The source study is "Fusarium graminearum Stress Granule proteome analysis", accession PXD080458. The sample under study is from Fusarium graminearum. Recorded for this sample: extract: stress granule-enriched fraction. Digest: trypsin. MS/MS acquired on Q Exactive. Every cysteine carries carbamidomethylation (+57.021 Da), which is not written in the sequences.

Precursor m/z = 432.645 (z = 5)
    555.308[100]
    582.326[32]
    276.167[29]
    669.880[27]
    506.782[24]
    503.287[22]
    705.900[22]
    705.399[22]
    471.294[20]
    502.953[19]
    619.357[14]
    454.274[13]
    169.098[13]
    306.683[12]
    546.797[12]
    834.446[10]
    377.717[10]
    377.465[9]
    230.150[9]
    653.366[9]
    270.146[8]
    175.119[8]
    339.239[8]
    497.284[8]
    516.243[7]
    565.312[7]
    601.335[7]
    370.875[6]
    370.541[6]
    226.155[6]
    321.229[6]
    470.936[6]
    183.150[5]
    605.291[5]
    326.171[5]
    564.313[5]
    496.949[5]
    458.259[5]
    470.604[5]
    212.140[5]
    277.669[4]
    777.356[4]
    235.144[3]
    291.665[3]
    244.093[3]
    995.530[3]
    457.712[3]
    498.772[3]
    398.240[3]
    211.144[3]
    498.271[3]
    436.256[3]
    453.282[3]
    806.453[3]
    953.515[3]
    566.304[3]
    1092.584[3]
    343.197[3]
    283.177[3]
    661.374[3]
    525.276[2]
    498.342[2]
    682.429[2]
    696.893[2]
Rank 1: KPIDQAPATKPPSARPVETR
Reliability: 99%
PTMs: none
Chemical formula: C94H159N29O29
Intensity explained: 76%
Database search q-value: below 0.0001
Protein match: Ribosomal protein YmL11, mitochondrial (FUG_LOCUS55406, A0A2H3FNG9)
Position in protein: 49-68
Neutral mass: 2158.189 Da
Order not fixed by the main ion series: K1-P2, D4-Q5, S13-R15, P16-E18
Ions assigned:
    555.308[100] = y10++
    582.326[32] = b5
    276.167[29] = y2
    669.880[27] = y12++
    506.782[24] = y9++
    503.287[22] = y14+++ M+1
    705.900[22] = y13++ M+1
    705.399[22] = y13++
    471.294[20] = ?
    502.953[19] = y14+++
    619.357[14] = y11++
    454.274[13] = ?
    169.098[13] = int(AP)
    306.683[12] = ?
    546.797[12] = y10-NH3++
    834.446[10] = ?
    377.717[10] = ?
    377.465[9] = ?
    230.150[9] = int(TK)
    653.366[9] = b6
    270.146[8] = int(PAT)
    175.119[8] = y1
    339.239[8] = b3
    497.284[8] = ?
    516.243[7] = ?
    565.312[7] = ?
    601.335[7] = y5
    370.875[6] = y10+++ M+1
    370.541[6] = y10+++
    226.155[6] = b2
    321.229[6] = b3-H2O
    470.936[6] = y13+++ M+1
    183.150[5] = int(PI-CO)
    605.291[5] = ?
    326.171[5] = int(PID)
    564.313[5] = b5-H2O
    496.949[5] = ?
    458.259[5] = y8++
    470.604[5] = y13+++
    212.140[5] = int(TK-H2O)
    277.669[4] = ?
    777.356[4] = ?
    235.144[3] = ?
    291.665[3] = b5++
    244.093[3] = int(DQ)
    995.530[3] = y9-NH3
    457.712[3] = ?
    498.772[3] = y9-NH3++ M+1
    398.240[3] = int(PATK)
    211.144[3] = int(PI)
    498.271[3] = y9-NH3++
    436.256[3] = b4-H2O
    453.282[3] = ?
    806.453[3] = ?
    953.515[3] = ?
    566.304[3] = ?
    1092.584[3] = y10-NH3
    343.197[3] = ?
    283.177[3] = ?
    661.374[3] = ?
    525.276[2] = ?
    498.342[2] = ?
    682.429[2] = ?
    696.893[2] = ?